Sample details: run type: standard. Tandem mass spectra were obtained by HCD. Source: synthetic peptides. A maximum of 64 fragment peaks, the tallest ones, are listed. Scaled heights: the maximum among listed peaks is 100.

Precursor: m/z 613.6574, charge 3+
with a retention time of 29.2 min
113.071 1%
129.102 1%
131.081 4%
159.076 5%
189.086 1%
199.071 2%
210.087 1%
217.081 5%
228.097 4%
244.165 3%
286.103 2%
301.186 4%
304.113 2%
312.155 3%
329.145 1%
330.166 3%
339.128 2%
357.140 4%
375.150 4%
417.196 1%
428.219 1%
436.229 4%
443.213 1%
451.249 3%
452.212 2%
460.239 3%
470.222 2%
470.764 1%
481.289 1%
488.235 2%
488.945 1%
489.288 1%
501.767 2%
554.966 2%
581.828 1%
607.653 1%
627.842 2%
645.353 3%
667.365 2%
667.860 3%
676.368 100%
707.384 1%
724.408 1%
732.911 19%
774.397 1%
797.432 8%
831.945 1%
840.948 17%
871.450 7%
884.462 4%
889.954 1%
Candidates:
  ASSELPNRLPEGSTVGPK - high
PTMs: none | Error: -1.6 ppm | Matched intensity: 91% | Backbone bonds with an ion: 12 of 17 | Neutral mass: 1837.950 Da | Order not shown by the fragments: N7-R8, G12-V15, P17-K18
Labelled peaks:
113.071 1% ?
129.102 1% y1-H2O
131.081 4% a2
159.076 5% b2
189.086 1% internal ST
199.071 2% internal SE-H2O
210.087 1% ?
217.081 5% internal SE
228.097 4% b3-H2O
244.165 3% y2
286.103 2% internal SSE-H2O
301.186 4% y3
304.113 2% internal SSE
312.155 3% internal SEL-H2O
329.145 1% ?
330.166 3% internal SEL
339.128 2% ?
357.140 4% b4-H2O
375.150 4% b4
417.196 1% internal SSEL
428.219 1% b8++
436.229 4% y9++
443.213 1% ?
451.249 3% ?
452.212 2% ?
460.239 3% a5
470.222 2% b5-H2O
470.764 1% ?
481.289 1% internal LPNR
488.235 2% b5
488.945 1% ?
489.288 1% ?
501.767 2% ?
554.966 2% ?
581.828 1% ?
607.653 1% precursor-H2O+++
627.842 2% y12++
645.353 3% y7
667.365 2% y13-H2O++
667.860 3% y13-NH3++
676.368 100% y13++
707.384 1% internal PNRLPE
724.408 1% ?
732.911 19% y14++
774.397 1% y8
797.432 8% y15++
831.945 1% y16-H2O++
840.948 17% y16++
871.450 7% y9
884.462 4% y17++
889.954 1% ?